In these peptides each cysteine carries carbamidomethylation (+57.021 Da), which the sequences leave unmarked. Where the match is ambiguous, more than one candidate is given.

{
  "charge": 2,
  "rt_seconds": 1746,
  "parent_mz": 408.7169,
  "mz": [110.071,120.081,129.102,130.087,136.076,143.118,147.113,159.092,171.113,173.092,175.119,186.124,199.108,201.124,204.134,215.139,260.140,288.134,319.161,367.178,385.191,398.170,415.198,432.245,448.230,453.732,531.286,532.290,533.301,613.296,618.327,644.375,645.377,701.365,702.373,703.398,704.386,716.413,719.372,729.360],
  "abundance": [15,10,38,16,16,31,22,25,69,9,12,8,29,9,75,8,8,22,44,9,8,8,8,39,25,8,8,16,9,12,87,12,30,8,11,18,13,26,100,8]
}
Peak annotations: [(147.113, "y1 +K"), (204.134, "y2 +G"), (319.161, "y3 +D"), (432.245, "y4 +L"), (618.327, "y5 +W"), (719.372, "y6 +T"), (199.108, "b2 +PT"), (385.191, "b3 +W"), (613.296, "b5 +LD"), (129.102, "y1-H2O"), (130.087, "y1-NH3"), (186.124, "y2-H2O"), (701.365, "y6-H2O"), (367.178, "b3-H2O"), (171.113, "a2"), (260.140, "int. TW-CO"), (288.134, "int. TW"), (415.198, "int. WLD"), (159.092, "W immonium")]
Proposed sequence: PTWLDGK
Probability correct: 0.99
Molecular formula: C38H57N9O11
Calculated mass: 815.4178 Da
Error: +1.8 ppm
Matched intensity: 68%
Backbone bonds with an ion: 6 of 6
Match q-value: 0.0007
Source protein: Peptidyl-prolyl cis-trans isomerase C (Ppic, P30412)
Location: 153-159
Taxon: Mus musculus
Measured neutral mass: 815.419 Da
Order not fixed by the main ion series: none

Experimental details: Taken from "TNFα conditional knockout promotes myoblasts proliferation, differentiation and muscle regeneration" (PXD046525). organism=Mus musculus. The sample: material: primary myoblasts; genotype: floxed control (Tnf flox); time: 2 days differentiation; extract: cytoplasmic protein fraction. Digestion protease: trypsin. Fragmentation: HCD; instrument: Orbitrap Exploris 480.